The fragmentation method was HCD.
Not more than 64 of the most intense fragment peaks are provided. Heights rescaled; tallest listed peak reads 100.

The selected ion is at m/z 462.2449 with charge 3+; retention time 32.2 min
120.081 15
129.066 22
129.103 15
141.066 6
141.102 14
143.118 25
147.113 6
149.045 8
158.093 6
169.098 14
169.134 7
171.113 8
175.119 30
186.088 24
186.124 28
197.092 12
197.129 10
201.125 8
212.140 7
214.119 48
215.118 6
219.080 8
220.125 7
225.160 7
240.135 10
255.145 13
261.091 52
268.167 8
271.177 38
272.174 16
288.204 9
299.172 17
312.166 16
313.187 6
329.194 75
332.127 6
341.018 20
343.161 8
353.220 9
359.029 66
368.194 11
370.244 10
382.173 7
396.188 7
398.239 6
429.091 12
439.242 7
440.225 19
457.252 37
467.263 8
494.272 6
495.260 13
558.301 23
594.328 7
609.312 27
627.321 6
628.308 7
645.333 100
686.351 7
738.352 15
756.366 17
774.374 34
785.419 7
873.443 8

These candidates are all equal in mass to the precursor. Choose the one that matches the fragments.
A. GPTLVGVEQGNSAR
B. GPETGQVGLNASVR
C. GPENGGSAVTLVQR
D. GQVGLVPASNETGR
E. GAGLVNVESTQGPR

GAGLVNVESTQGPR, candidate E. Matched b and y ion counts: 1 for A, 1 for B, 1 for C, 2 for D and 12 for E.

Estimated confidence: confident
Fragment annotation:
* 645.333 = y6
* 329.194 = y3
* 214.119 = internal VN
* 271.177 = a4
* 457.252 = y4
* 774.374 = y7
* 175.119 = y1
* 186.124 = internal VN-CO
* 143.118 = internal GL-CO
* 186.088 = b3
* 558.301 = y5
* 129.066 = b2
* 440.225 = y4-NH3
* 299.172 = b4
* 756.366 = y7-H2O
* 272.174 = y2
* 312.166 = y3-NH3
* 255.145 = y2-NH3
* 495.260 = b6-NH3
* 370.244 = a5
* 171.113 = internal GL
* 343.161 = internal NVE
* 873.443 = y8
* 628.308 = y6-NH3
* 594.328 = b7-NH3
* 439.242 = y4-H2O
* 494.272 = b6-H2O
* 627.321 = y6-H2O
* 398.239 = b5
* 158.093 = a3
* 313.187 = internal VNV